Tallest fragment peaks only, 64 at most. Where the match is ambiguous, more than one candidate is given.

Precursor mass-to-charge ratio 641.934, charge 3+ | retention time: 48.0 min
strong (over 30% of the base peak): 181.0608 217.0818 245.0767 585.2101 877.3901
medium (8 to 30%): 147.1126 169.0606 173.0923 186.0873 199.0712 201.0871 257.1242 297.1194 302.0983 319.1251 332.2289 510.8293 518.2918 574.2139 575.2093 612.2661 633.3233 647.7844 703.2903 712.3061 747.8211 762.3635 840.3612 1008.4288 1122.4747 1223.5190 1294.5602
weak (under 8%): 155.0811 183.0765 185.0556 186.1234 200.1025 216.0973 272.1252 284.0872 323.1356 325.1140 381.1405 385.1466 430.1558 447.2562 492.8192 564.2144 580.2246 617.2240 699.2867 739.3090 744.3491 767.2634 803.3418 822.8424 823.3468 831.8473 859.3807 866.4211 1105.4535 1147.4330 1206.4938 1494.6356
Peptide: DEGQAEATNMDEDADGKK (0.99)
Mods: none
Molecular formula: C74H118N22O36S
Intensity explained: 65%
Residues the ladder does not order: D1-E2, G16-K17
Matched peaks:
147.1126 → y1
155.0811 → internal AT-18
173.0923 → internal AT
183.0765 → internal AE-18
186.0873 → internal GQ
186.1234 → internal GK
200.1025 → internal QA
201.0871 → internal AE
216.0973 → internal TN
217.0818 → a2
245.0767 → b2
257.1242 → internal GQA
272.1252 → internal AEA
284.0872 → b3-18
302.0983 → b3
332.2289 → y3
430.1558 → b4
447.2562 → y4
518.2918 → y5
612.2661 → y11^2
633.3233 → y6
647.7844 → y12^2
712.3061 → y13^2
739.3090 → y14-17^2
744.3491 → y7-18
747.8211 → y14^2
762.3635 → y7
803.3418 → y15-17^2
831.8473 → y16-17^2
840.3612 → y16^2
859.3807 → y8-18
877.3901 → y8
1008.4288 → y9
1105.4535 → y10-17
1122.4747 → y10
1206.4938 → y11-17
1223.5190 → y11
1294.5602 → y12
1494.6356 → y14

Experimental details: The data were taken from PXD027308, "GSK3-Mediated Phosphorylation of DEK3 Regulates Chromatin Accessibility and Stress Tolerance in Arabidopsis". The specimen is from Arabidopsis thaliana. Conditions of this sample: material: seedling nuclei; time: 10 days old; genotype: DEK3 T313D-GFP (phospho-mimic); treatment: GFP immunoprecipitation; extract: anti-GFP pull-down of cross-linked nuclear extract. Proteolysis: trypsin. Mass spectrometer: Q Exactive. Fragmentation method: HCD.